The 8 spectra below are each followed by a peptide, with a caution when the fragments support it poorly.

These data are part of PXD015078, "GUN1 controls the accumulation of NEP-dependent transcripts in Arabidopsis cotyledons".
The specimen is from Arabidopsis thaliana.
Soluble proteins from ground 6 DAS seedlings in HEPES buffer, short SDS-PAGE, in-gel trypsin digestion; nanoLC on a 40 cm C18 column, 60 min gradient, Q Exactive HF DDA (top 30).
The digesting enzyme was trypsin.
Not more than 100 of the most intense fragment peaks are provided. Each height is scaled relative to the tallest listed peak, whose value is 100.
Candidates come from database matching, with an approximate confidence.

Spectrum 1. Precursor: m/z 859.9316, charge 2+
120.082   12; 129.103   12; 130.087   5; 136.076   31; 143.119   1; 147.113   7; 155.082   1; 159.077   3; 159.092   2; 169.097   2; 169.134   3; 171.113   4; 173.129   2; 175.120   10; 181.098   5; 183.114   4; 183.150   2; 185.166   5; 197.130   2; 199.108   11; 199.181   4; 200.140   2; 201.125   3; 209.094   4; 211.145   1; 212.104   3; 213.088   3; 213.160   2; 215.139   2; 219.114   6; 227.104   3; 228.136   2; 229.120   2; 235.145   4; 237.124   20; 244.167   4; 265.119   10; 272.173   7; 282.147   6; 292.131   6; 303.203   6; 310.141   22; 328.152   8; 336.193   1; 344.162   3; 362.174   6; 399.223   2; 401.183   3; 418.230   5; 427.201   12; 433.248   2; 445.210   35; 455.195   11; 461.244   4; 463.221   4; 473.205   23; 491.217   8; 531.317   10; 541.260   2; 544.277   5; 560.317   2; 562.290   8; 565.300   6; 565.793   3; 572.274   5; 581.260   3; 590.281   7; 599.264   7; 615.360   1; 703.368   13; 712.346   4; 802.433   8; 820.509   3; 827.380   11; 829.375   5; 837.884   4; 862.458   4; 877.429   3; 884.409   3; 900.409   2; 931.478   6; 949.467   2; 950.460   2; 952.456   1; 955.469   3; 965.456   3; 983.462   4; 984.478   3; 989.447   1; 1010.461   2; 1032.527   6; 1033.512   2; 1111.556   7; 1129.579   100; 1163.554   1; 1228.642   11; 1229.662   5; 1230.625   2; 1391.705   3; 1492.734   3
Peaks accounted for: none made
Possible identities: not identified

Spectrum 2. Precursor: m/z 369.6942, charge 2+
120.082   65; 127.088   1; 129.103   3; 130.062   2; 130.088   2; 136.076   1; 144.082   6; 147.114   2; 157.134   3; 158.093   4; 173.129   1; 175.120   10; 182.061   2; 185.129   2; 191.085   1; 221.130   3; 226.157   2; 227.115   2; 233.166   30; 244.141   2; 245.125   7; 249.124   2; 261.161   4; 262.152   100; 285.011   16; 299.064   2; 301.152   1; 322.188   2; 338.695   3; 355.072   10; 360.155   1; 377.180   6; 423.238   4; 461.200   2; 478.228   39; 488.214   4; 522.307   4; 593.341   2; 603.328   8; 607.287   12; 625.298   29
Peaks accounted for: none made
Possible identities: no reliable match

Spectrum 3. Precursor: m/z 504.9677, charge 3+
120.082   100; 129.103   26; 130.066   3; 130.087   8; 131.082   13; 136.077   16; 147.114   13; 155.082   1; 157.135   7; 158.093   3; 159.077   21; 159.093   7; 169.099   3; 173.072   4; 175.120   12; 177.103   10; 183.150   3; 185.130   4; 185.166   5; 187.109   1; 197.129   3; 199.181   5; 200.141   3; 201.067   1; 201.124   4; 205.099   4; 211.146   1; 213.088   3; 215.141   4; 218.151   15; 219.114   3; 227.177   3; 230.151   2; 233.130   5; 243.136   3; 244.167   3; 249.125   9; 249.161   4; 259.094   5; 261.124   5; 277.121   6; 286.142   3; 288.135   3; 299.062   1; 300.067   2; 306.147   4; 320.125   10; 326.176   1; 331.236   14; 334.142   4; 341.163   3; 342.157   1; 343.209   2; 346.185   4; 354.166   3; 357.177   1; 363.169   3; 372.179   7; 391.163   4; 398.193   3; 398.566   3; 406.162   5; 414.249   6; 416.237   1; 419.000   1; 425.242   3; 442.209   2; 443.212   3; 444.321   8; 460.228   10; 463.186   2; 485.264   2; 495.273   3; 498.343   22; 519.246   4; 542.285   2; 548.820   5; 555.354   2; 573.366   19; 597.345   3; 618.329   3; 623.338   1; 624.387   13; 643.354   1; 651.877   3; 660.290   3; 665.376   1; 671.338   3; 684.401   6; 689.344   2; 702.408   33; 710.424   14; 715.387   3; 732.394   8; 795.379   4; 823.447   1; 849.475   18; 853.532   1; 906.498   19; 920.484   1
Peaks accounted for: none made
Possible identities: not identified

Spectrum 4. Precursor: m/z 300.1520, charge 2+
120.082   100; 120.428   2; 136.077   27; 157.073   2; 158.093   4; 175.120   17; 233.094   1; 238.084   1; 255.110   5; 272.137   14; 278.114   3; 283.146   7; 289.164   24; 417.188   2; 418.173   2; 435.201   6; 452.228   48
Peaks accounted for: none made
Possible identities: unknown

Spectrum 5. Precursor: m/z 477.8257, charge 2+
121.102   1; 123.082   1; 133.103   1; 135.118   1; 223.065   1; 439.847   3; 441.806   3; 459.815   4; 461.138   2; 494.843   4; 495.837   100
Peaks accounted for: none made
Possible identities: unassigned

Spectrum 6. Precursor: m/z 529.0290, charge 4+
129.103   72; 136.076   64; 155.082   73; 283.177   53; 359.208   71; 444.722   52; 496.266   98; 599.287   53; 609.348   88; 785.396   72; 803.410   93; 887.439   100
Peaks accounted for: 136.076 -> immonium Y, 803.410 -> y14++
Possible identities:
1. KHLEYTPPPPFTGERSTR | low, 50%

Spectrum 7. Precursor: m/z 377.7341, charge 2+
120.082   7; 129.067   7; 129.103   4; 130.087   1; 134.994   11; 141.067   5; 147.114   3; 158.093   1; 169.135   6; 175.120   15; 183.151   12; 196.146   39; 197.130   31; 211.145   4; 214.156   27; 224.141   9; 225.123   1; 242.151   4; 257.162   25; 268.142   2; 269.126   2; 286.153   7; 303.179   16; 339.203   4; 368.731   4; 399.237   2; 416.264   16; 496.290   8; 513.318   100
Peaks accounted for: none made
Possible identities: no reliable match

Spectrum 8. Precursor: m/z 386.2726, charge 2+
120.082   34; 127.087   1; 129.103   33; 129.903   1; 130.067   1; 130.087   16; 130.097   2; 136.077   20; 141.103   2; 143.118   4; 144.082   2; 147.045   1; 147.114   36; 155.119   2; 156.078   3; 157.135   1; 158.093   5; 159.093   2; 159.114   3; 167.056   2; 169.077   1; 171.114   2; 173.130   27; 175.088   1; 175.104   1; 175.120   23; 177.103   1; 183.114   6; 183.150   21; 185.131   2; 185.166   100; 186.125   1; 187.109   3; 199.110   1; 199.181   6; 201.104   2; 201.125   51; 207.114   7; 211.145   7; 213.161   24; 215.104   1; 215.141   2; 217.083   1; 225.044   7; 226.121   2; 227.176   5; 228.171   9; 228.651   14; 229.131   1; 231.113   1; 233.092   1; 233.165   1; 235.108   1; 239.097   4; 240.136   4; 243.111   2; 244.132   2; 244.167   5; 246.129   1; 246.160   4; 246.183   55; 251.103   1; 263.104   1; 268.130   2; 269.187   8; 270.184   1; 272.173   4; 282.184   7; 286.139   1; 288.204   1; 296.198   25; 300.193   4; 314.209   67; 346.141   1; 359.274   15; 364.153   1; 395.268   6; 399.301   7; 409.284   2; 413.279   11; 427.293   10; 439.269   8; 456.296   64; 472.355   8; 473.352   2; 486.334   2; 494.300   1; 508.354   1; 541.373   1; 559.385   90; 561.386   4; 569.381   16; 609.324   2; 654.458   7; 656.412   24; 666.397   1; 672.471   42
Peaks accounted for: 129.103 -> y1-H2O+, 130.087 -> y1-NH3+, 147.114 -> y1+, 185.166 -> a2+, 213.161 -> b2+, 228.171 -> y2-H2O+, 246.183 -> y2+, 282.184 -> b3-H2O+, 296.198 -> internal LSL-H2O, 300.193 -> b3+, 314.209 -> internal LSL, 395.268 -> b4-H2O+, 413.279 -> b4+, 427.293 -> internal LSLI, 472.355 -> y4+, 508.354 -> b5-H2O+, 541.373 -> y5-H2O+, 559.385 -> y5+, 654.458 -> y6-H2O+, 672.471 -> y6+
Possible identities:
1. VLSLIVK | low, 45%
2. VLSLLVK | low, 45%
These differ only by I and L, which have the same mass.